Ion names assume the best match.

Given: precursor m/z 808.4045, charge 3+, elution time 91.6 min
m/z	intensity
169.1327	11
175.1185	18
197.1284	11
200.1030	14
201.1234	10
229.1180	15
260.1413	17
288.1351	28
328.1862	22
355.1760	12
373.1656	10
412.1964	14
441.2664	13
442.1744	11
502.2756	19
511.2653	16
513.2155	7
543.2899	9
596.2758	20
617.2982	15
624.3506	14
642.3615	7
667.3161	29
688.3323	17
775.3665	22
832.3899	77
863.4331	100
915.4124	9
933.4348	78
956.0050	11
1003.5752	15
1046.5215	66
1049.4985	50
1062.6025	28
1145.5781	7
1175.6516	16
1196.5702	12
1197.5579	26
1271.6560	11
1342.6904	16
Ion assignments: y1 175.1185, y4 502.2756, y5 617.2982, y6 688.3323, y7 775.3665, y8 832.3899, y9 933.4348, y10 1046.5215, y11 1145.5781, b6 642.3615, b4-H2O 412.1964, b5-H2O 511.2653, b6-H2O 624.3506, internal TV 201.1234
Assignment: GVWSVLAYDADTVITGSADNNVR
Confidence: high
Modified residues: none; Monoisotopic mass: 2422.1765 Da; Matched intensity: 42%; Backbone bonds with an ion: 10 of 22; Source protein: Uncharacterized protein (SMACR_01567, A0A8S9A1I9); Protein positions: 155-177; Order not fixed by the main ion series: G1-L6, A7-T12, N20-V22
Apparently also in the isolation window: TWVGVVPAWTQFGEPVAGSYNR, charge 3, m/z 807.74; its peaks: b2 288.1351, b5 543.2899, y5 596.2758, y6 667.3161, y8 863.4331, y10 1049.4985, y11 1196.5702

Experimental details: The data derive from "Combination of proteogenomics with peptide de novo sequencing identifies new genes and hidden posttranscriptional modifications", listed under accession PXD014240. This sample is of Sordaria macrospora origin. Conditions of this sample: strain: R19027 (wild type); genotype: wild type; genome: PRJNA391581; material: mycelium; time: 7 days; medium: BMM liquid medium; method: trypsin digestion, pH 8. Enzymatic digestion was performed using trypsin.